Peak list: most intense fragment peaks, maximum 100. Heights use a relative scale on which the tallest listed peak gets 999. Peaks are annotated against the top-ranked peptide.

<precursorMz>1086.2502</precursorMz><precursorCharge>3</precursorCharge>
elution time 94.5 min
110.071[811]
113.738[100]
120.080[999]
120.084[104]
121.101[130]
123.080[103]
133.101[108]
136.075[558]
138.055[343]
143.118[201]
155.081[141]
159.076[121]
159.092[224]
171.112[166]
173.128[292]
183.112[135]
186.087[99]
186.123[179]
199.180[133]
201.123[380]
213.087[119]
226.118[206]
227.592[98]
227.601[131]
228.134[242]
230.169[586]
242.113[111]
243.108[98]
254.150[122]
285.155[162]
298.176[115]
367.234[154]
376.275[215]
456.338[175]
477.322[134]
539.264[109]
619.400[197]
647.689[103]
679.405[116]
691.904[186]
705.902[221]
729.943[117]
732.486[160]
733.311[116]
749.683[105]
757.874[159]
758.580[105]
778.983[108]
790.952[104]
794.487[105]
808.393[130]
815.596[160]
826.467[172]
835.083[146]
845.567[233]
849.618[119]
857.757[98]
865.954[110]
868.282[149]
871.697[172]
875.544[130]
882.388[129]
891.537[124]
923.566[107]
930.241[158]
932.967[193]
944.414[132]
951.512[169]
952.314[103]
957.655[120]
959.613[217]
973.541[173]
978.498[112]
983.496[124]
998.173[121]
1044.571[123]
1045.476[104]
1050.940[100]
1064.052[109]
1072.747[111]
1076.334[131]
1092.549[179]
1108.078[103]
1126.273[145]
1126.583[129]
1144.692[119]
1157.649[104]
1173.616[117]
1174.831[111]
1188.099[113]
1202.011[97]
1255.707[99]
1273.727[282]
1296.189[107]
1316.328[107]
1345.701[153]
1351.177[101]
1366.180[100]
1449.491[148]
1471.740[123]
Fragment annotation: y1 at 376.275 | y2 at 477.322 | y4 at 679.405 | y5 at 826.467 | y6 at 973.541 | y7 at 1044.571 | y8 at 1173.616 | y10 at 1345.701 | b2 at 456.338 | b3 at 619.400 | b4 at 732.486 | b5 at 845.567 | b6 at 959.613 | b8 at 1144.692 | b9 at 1273.727 | b10^2+ at 705.902 | b12^2+ at 790.952 | y16-H2O^2+ at 983.496 | Imm-H at 110.071 | Imm-F at 120.080 | Imm-Y at 136.075 | whole tag at 230.169
Peptide candidates: {"(+229.16)-ILYLINQGEHLGTTEATEAFFAMTK(+229.16)": "99%"}
PTMs: a TMT 6/10/11-plex tag on the N-terminus and a TMT 6/10/11-plex tag on K25 | Elemental formula: C143[13C]8H236N32[15N]2O43S | Monoisotopic mass: 3255.7255 Da | Matched intensity: 36% | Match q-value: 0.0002 | Taxon: Mus musculus | Residues whose order the peaks leave open: I1-L2, Q7-G8, L11-G12, T13-E15, A16-T17, A22-M23

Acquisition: The sample material stems from Mus musculus. Recorded for this sample: strain: C57BL/6N; sex: male and female mixed in TMT set. Digestion of the proteins employed trypsin. Mass spectrometer Orbitrap Exploris 240, fragmentation HCD.